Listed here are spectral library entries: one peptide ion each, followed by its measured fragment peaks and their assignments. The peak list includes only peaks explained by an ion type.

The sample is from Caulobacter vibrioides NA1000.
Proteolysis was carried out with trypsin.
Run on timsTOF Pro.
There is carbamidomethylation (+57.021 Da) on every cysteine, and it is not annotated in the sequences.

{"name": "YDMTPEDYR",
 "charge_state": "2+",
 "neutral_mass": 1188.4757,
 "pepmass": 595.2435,
 "mz": [251.101, 279.095, 338.181, 340.156, 348.123, 392.131, 410.136, 447.685, 453.210, 493.172, 511.184, 582.251, 662.278, 679.304, 762.337, 780.351, 894.371, 911.391, 1008.402, 1026.418],
 "height": [73, 147, 245, 49, 33, 27, 112, 44, 86, 48, 75, 47, 45, 999, 29, 303, 63, 215, 30, 192],
 "label": ["a2", "b2", "y2", "y5++", "internal-DMT", "b3-H2O", "b3", "y7-NH3++", "y3", "b4-H2O", "b4", "y4", "y5-NH3", "y5", "y6-H2O", "y6", "y7-NH3", "y7", "y8-H2O", "y8"]}
How sure: 99%

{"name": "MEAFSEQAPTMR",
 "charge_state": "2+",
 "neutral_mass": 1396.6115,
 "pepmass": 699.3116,
 "mz": [233.096, 261.089, 332.128, 479.188, 504.261, 533.754, 534.259, 548.220, 566.230, 575.291, 703.355, 832.394, 894.367, 902.409, 919.429, 1066.496, 1137.538],
 "height": [69, 414, 416, 99, 736, 68, 75, 65, 88, 491, 713, 386, 70, 337, 999, 561, 564],
 "label": ["a2", "b2", "b3", "b4", "y4", "y9++", "y9++ isotope", "b5-H2O", "b5", "y5", "y6", "y7", "b8", "y8-NH3", "y8", "y9", "y10"]}
How sure: 99%